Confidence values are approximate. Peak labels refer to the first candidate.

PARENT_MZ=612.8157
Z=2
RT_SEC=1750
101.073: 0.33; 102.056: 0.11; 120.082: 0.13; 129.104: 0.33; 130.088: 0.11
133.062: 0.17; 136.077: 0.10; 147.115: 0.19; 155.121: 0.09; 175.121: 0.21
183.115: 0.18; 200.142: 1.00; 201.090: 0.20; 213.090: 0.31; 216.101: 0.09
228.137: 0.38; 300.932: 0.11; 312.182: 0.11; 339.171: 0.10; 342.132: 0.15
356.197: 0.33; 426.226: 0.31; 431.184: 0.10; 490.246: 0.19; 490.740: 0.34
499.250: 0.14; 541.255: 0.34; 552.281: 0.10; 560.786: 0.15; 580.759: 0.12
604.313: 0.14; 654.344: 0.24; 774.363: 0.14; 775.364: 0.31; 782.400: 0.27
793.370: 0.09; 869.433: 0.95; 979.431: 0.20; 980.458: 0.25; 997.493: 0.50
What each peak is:
175.121 → y1
312.182 → y2
426.226 → y3
541.255 → y4
654.344 → y5
782.400 → y6
869.433 → y7
997.493 → y8
499.250 → y8 2+
228.137 → b2
356.197 → b3
980.458 → y8-NH3
490.246 → y8-H2O 2+
490.740 → y8-NH3 2+
339.171 → b3-NH3
200.142 → a2
216.101 → int. QS
101.073 → Q immonium
Ranking:
  NLQSQIDNHR (99%)
Formula: C49H81N19O18
Precursor error: +13.2 ppm
Explained intensity: 63%
Bond coverage: 8 of 9
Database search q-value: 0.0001
Protein match: Chromosome partition protein Smc (smc, A0A9Q3SZ95)
Protein positions: 374-383
Precursor neutral mass: 1223.617 Da

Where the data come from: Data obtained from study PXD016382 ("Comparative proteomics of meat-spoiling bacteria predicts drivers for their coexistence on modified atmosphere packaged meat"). The sample: material: bacterial cells; medium: meat simulation medium; time: exponential growth phase. Protein digestion was performed with trypsin. Instrument used: Q Exactive HF-X. Fragmentation used: HCD.